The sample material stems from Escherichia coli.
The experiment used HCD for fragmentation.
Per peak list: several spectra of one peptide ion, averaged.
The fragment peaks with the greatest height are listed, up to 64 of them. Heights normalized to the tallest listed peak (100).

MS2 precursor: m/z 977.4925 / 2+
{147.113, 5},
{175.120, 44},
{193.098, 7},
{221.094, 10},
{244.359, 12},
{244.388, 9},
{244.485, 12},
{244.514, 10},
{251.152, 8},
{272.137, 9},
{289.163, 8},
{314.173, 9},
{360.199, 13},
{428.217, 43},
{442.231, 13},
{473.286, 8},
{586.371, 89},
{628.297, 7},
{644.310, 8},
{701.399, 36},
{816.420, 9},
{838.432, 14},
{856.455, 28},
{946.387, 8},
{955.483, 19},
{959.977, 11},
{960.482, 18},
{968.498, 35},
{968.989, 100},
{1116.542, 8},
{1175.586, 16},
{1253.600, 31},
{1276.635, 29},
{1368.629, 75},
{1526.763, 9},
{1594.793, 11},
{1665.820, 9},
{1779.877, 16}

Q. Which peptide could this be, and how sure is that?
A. GYLNNVTGYRDDLLANR (almost certain)

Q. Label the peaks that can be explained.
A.
m/z 968.989: parent-NH3++
m/z 586.371: y5
m/z 1368.629: b12
m/z 175.120: y1
m/z 701.399: y6
m/z 968.498: parent-H2O++
m/z 1253.600: b11
m/z 1276.635: y11-NH3
m/z 1779.877: b16
m/z 1175.586: y10-NH3
m/z 360.199: y3
m/z 1594.793: b14
m/z 221.094: b2
m/z 272.137: y2-NH3
m/z 1665.820: b15
m/z 816.420: y7
m/z 644.310: b6-NH3
m/z 473.286: y4
m/z 289.163: y2
m/z 193.098: a2

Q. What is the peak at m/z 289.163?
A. The signal at m/z 289.163 is annotated y2: the last 2 residues (NR), charge 1+.

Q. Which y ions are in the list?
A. y1, y2, y3, y4, y5, y6 and y7.